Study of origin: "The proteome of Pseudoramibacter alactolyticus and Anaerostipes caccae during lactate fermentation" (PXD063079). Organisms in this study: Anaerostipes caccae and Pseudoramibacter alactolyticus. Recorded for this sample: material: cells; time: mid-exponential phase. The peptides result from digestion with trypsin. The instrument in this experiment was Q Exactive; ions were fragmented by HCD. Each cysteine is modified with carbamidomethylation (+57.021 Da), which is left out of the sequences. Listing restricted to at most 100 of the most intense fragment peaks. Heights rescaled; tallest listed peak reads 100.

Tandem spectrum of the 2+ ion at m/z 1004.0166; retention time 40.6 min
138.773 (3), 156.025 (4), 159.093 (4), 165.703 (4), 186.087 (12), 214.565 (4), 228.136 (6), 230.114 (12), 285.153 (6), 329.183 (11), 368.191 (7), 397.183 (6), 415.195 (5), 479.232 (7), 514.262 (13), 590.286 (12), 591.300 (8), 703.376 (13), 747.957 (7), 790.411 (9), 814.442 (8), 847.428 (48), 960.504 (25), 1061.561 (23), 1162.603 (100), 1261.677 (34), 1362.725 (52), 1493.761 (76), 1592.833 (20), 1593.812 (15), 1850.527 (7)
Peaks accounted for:
b2: 186.09
QV internal: 228.14
QT internal: 230.11
TQV internal: 329.18
b4-H2O: 397.18
b4: 415.20
b5: 514.26
y5: 590.29
y6: 703.38
y7: 790.41
y8: 847.43
y9: 960.50
y10: 1061.56
y11: 1162.60
y12: 1261.68
y13: 1362.73
y14: 1493.76
y15: 1592.83
Sequences that fit:
- GQTQVMTVTTLGSLSEAQR - confident, 99%
Monoisotopic mass: 2006.0103 Da | Precursor error: +4.2 ppm | Share of listed intensity explained: 85% | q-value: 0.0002 | Protein: Polyribonucleotide nucleotidyltransferase (pnp, B0M9S4) | Measured neutral mass: 2006.019 Da | Order not shown by the fragments: G1-Q2, T3-Q4, S15-R19